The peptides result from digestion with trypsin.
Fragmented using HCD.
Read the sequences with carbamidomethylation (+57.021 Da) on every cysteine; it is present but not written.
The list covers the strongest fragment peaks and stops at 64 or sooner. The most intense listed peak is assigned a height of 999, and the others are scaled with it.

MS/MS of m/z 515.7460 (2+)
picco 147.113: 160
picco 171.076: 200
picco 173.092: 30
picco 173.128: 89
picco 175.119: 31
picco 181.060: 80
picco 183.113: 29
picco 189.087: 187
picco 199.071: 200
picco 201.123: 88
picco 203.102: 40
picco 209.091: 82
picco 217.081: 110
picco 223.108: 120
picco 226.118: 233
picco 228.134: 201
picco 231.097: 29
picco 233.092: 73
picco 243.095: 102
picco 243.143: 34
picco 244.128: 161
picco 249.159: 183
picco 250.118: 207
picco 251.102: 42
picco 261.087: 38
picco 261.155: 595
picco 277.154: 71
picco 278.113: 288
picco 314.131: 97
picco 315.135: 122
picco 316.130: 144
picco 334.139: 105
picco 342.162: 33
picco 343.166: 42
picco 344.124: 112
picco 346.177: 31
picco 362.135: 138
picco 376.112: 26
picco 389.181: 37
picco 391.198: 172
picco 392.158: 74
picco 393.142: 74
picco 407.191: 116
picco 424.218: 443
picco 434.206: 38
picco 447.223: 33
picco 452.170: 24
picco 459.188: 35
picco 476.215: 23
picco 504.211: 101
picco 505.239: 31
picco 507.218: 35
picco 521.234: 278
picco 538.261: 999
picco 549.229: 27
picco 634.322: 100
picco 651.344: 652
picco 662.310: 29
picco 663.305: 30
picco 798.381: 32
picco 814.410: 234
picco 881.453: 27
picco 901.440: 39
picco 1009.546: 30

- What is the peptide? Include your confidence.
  {"ESYLNYNK": "99%"}

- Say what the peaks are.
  {"147.113": "y1", "261.155": "y2", "424.218": "y3", "538.261": "y4", "651.344": "y5", "814.410": "y6", "901.440": "y7", "217.081": "b2", "243.143": "y2-H2O", "244.128": "y2-NH3", "407.191": "y3-NH3", "521.234": "y4-NH3", "634.322": "y5-NH3", "199.071": "b2-H2O", "362.135": "b3-H2O", "189.087": "a2", "223.108": "internal SY-CO", "228.134": "internal LN", "233.092": "internal SY-H2O", "249.159": "internal YL-CO", "250.118": "internal NY-CO", "251.102": "internal SY", "277.154": "internal YL", "278.113": "internal NY", "391.198": "internal YLN", "392.158": "internal NYN", "505.239": "internal LNYN"}